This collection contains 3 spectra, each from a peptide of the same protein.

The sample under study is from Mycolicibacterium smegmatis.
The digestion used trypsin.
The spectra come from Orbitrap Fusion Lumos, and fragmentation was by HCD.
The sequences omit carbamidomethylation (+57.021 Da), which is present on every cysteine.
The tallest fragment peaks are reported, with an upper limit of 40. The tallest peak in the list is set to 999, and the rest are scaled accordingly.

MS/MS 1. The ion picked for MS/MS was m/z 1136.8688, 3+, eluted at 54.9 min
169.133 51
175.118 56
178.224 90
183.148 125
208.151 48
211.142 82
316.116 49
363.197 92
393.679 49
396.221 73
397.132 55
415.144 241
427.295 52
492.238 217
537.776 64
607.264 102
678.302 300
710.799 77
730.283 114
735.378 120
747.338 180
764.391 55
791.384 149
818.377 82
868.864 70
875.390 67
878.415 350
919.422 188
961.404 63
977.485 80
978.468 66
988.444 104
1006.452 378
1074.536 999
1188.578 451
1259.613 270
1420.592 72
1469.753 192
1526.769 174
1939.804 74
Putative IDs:
#1 AGFRAEDATSPDSDVTDFGPIANPVSIADESTR (secure)
Assigned peaks: 175.118 = y1, 363.197 = y3, 492.238 = y4, 607.264 = y5, 678.302 = y6, 791.384 = y7, 878.415 = y8, 977.485 = y9, 1074.536 = y10, 537.776 = y10++, 1188.578 = y11, 1259.613 = y12, 1469.753 = y14, 735.378 = y14++, 1526.769 = y15, 747.338 = b7, 818.377 = b8, 919.422 = b9, 1006.452 = b10, 1420.592 = b14, 710.799 = b14++, 1939.804 = b19, 988.444 = b10-H2O, 961.404 = b19-H2O++, 183.148 = PI-CO internal, 211.142 = PI internal, 396.221 = PIAN internal, 415.144 = PDSD internal

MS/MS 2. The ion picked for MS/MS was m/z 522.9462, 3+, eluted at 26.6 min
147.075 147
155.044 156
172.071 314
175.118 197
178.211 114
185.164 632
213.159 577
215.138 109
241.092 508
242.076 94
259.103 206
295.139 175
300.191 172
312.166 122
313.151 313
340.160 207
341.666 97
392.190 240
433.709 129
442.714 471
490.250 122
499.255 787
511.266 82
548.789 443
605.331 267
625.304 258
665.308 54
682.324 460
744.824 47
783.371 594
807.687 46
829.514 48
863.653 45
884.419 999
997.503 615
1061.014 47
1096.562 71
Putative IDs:
#1 GNSVLVITTGPHTDR (secure)
Assigned peaks: 175.118 = y1, 625.304 = y5, 682.324 = y6, 341.666 = y6++, 783.371 = y7, 392.190 = y7++, 884.419 = y8, 442.714 = y8++, 997.503 = y9, 499.255 = y9++, 1096.562 = y10, 548.789 = y10++, 605.331 = y11++, 172.071 = b2, 259.103 = b3, 433.709 = y8-H2O++, 490.250 = y9-H2O++, 155.044 = b2-NH3, 241.092 = b3-H2O, 242.076 = b3-NH3, 340.160 = b4-H2O, 185.164 = VL-CO internal, 213.159 = VL internal, 215.138 = IT internal, 300.191 = SVL internal

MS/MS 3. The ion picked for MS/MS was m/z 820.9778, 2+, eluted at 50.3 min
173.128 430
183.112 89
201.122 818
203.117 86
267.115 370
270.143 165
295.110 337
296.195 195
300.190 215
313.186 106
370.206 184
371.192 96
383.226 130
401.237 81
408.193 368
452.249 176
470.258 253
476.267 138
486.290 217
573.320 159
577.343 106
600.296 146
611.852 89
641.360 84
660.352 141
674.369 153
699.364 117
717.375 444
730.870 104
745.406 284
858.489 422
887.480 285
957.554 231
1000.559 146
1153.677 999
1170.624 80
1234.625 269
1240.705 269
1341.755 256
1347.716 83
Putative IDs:
#1 SLVTSPVVLATSPELK (secure)
Assigned peaks: 486.290 = y4, 573.320 = y5, 674.369 = y6, 745.406 = y7, 858.489 = y8, 957.554 = y9, 1153.677 = y11, 577.343 = y11++, 1240.705 = y12, 1341.755 = y13, 201.122 = b2, 300.190 = b3, 401.237 = b4, 611.852 = y12-H2O++, 183.112 = b2-H2O, 383.226 = b4-H2O, 470.258 = b5-H2O, 173.128 = a2, 296.195 = PVV internal
Probably co-isolated: M(+15.99)FLSM(+15.99)LGIGPSKTEV/2 at m/z 821.41, with 295.110 = b2, 408.193 = b3, 476.267 = y4, 660.352 = y6, 717.375 = y7, 887.480 = y9, 1000.559 = y10, 1234.625 = y12, 1347.716 = y13

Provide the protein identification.
von Willebrand factor, type A (MSMEI_3556, I7GBT4).

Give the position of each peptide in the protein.
SLVTSPVVLATSPELK (333-348), AGFRAEDATSPDSDVTDFGPIANPVSIADESTR (526-558), GNSVLVITTGPHTDR (680-694).

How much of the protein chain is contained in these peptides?
64 of 762 residues (8%).